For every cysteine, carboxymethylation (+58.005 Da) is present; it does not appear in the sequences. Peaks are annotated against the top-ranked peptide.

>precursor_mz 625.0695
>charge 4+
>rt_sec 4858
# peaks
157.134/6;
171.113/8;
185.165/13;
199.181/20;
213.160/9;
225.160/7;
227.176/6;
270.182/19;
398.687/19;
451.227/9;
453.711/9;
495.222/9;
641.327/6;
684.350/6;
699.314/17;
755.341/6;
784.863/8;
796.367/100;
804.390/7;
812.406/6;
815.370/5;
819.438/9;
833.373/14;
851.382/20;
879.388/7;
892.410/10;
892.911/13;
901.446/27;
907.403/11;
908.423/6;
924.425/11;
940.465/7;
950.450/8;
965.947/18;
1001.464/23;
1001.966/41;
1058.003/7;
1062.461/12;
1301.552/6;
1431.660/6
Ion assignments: y5 at 641.327; y6 +Y at 804.390; y7 +P at 901.446; y7 2+ at 451.227; y8 +C at 1062.461; y11 +LQQ at 1431.660; y12 2+ +H at 784.863; y14 2+ +SQ at 892.410; y15 2+ +F at 965.947; y16 2+ +A at 1001.464; b2 +GL at 171.113; b3 +V at 270.182; y10-NH3 at 1301.552; EEHV internal at 495.222; PYEEHV internal at 755.341; y14 2+ M+1 at 892.911; y16 2+ M+1 at 1001.966
What it could be:
1. GLVLIAFSQHLQQCPYEEHVK, 99%
Modified residues: only the fixed ones; Molecular formula: C113H173N29O33S; Monoisotopic mass: 2496.2471 Da; Bonds covered: 11 of 20; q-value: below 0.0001; Order not fixed by the main ion series: G1-L2, S8-Q9, L11-Q13, E17-K21

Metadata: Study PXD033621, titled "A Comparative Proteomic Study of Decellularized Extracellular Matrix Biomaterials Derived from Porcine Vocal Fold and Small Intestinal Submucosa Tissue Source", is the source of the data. Material from Sus scrofa was analysed. The digest was prepared with trypsin. Instrument = Orbitrap Fusion.